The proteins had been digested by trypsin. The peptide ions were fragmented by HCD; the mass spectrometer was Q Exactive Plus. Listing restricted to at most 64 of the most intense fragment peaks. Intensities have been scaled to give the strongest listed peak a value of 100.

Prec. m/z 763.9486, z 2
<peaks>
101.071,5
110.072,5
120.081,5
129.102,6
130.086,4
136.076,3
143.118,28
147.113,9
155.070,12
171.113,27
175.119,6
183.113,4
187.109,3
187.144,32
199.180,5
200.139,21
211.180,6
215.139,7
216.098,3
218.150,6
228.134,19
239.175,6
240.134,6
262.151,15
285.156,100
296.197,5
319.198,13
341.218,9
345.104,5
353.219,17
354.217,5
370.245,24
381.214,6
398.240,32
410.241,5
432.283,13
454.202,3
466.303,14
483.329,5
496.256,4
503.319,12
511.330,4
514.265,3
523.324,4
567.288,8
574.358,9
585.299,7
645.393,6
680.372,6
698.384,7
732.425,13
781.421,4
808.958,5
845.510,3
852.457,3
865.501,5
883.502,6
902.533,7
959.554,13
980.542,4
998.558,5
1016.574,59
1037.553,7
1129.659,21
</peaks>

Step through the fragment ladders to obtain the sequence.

At charge 2+, a precursor m/z of 763.9486 gives a neutral mass of 1525.883 Da.

y ions in order from the C-terminus, measured from water plus a proton (19.018):
y1 147.113: +128.095 = K
y2 218.150: +71.037 = A
y3 319.198: +101.048 = T
y4 432.283: +113.085 = L/I
y5 503.319: +71.036 = A
y6 574.358: +71.039 = A
y7 645.393: +71.035 = A
y8 732.425: +87.032 = S
y9 845.510: +113.085 = L/I
y10 902.533: +57.023 = G
y11 959.554: +57.021 = G
y12 1016.574: +57.020 = G
y13 1129.659: +113.085 = L/I
Going from the last y ion to the whole peptide (MH+): 397.23 = a gap, left open

We read the b series from the N-terminus, starting from a proton (1.007):
b2 171.113: +170.106 = a gap that could be A + V, or G + L/I
b3 285.156: +114.043 = N
b4 398.240: +113.084 = L/I
b5 511.330: +113.090 = L/I

Putting the steps together: [gap 170.106]NLLGGGLSAAALTAK. This is not a full sequence. Each L may be isoleucine.

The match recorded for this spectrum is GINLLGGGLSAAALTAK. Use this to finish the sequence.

The gap of 170.106 is GI, calculated 170.106.
Total: 1525.883 Da calculated, 1525.883 Da from the precursor.

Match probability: 99%
Fragment matches: 147.113 is y(1)+; 218.150 is y(2)+; 319.198 is y(3)+; 432.283 is y(4)+; 503.319 is y(5)+; 574.358 is y(6)+; 645.393 is y(7)+; 732.425 is y(8)+; 845.510 is y(9)+; 902.533 is y(10)+; 959.554 is y(11)+; 1016.574 is y(12)+; 1129.659 is y(13)+; 171.113 is b(2)+; 285.156 is b(3)+; 398.240 is b(4)+; 511.330 is b(5)+; 129.102 is y(1)-H2O+; 130.086 is y(1)-NH3+; 200.139 is y(2)-H2O+; 998.558 is y(12)-H2O+; 381.214 is b(4)-NH3+; 143.118 is a(2)+; 370.245 is a(4)+; 483.329 is a(5)+; 187.144 is int LT-CO; 215.139 is int LT; 228.134 is int IN; 341.218 is int INL